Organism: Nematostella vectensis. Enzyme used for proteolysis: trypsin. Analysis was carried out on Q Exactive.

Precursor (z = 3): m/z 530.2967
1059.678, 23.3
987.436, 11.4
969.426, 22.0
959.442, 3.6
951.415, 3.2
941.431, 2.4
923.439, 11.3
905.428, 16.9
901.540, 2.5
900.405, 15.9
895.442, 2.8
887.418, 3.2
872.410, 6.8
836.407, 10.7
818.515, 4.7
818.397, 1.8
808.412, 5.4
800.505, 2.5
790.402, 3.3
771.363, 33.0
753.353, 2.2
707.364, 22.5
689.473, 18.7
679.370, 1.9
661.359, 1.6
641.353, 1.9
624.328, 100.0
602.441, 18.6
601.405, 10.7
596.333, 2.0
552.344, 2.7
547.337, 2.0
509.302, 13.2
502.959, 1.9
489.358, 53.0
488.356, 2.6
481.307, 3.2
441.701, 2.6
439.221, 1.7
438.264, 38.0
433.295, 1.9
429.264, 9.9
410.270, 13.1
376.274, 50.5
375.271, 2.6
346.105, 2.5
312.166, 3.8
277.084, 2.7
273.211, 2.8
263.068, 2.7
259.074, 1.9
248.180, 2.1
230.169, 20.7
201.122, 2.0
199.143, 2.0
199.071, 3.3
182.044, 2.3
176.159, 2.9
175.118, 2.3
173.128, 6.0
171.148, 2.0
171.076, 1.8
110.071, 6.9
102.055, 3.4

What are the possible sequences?
[TMT6plex]-AHADM[Oxidation]ESLLK[TMT6plex], probability 99%

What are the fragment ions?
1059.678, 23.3 ?
987.436, 11.4 b7
969.426, 22.0 b7-H2O
959.442, 3.6 a7
951.415, 3.2 ?
941.431, 2.4 ?
923.439, 11.3 b7-CH4SO
905.428, 16.9 ?
901.540, 2.5 ?
900.405, 15.9 b6
895.442, 2.8 ?
887.418, 3.2 ?
872.410, 6.8 a6
836.407, 10.7 b6-CH4SO
818.515, 4.7 y5
818.397, 1.8 ?
808.412, 5.4 ?
800.505, 2.5 y5-H2O
790.402, 3.3 ?
771.363, 33.0 b5
753.353, 2.2 b5-H2O
707.364, 22.5 b5-CH4SO
689.473, 18.7 y4
679.370, 1.9 ?
661.359, 1.6 ?
641.353, 1.9 ?
624.328, 100.0 b4
602.441, 18.6 y3
601.405, 10.7 ?
596.333, 2.0 a4
552.344, 2.7 ?
547.337, 2.0 ?
509.302, 13.2 b3
502.959, 1.9 ?
489.358, 53.0 y2
488.356, 2.6 ?
481.307, 3.2 a3
441.701, 2.6 b6-H2O 2+
439.221, 1.7 ?
438.264, 38.0 b2
433.295, 1.9 ?
429.264, 9.9 ?
410.270, 13.1 a2
376.274, 50.5 y1
375.271, 2.6 ?
346.105, 2.5 ?
312.166, 3.8 ?
277.084, 2.7 internal-M[Oxidation]E
273.211, 2.8 a1
263.068, 2.7 internal-DM[Oxidation]
259.074, 1.9 internal-M[Oxidation]E-H2O
248.180, 2.1 ?
230.169, 20.7 whole tag
201.122, 2.0 internal-SL
199.143, 2.0 ?
199.071, 3.3 ?
182.044, 2.3 ?
176.159, 2.9 ?
175.118, 2.3 ?
173.128, 6.0 internal-SL-CO
171.148, 2.0 ?
171.076, 1.8 ?
110.071, 6.9 Imm-H
102.055, 3.4 Imm-E

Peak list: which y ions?
y1, y2, y3, y4 and y5.

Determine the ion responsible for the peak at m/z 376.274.
The ion observed at m/z 376.274 is y1. It represents the last residue (K), charge 1+.